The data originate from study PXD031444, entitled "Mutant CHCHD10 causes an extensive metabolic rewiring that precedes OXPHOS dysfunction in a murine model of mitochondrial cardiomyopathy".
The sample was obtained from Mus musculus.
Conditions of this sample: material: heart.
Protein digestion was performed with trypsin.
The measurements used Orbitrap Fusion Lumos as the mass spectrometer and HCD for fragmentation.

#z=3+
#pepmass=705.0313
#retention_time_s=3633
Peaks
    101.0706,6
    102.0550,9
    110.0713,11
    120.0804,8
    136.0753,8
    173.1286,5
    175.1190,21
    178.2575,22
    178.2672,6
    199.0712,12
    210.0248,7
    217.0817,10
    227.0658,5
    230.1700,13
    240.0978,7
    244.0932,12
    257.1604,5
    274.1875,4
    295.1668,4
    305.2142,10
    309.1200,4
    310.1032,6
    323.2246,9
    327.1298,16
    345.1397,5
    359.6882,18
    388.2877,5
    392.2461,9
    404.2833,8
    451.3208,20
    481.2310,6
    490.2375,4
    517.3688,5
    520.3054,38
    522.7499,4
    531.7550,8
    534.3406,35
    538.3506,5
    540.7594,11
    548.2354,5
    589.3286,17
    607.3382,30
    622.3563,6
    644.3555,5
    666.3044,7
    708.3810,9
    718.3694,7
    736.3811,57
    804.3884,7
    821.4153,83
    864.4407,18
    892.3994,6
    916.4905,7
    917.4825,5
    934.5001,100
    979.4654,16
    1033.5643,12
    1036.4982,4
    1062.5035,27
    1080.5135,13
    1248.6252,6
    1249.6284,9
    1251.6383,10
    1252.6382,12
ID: [TMTpro]-SQSEQDTVLN[Deamidated]GDFIVR
Certainty: 75%
Lower-ranked matches: other (25%)
Observed mass: 2112.072 Da
Fragment ions:
175.12: y1
274.19: y2
534.34: y4
821.42: y7
934.50: y8
1033.56: y9
392.25: b1
520.31: b2
607.34: b3
736.38: b4
864.44: b5
979.47: b6
1080.51: b7
257.16: y2-17
804.39: y7-17
916.49: y8-18
589.33: b3-18
718.37: b4-18
1062.50: b7-18
708.38: a4
199.07: internal SE-18
217.08: internal SE
244.09: internal QD
327.13: internal QSE-18
345.14: internal QSE
101.07: immonium Q
102.06: immonium E
120.08: immonium F
305.21: intact tag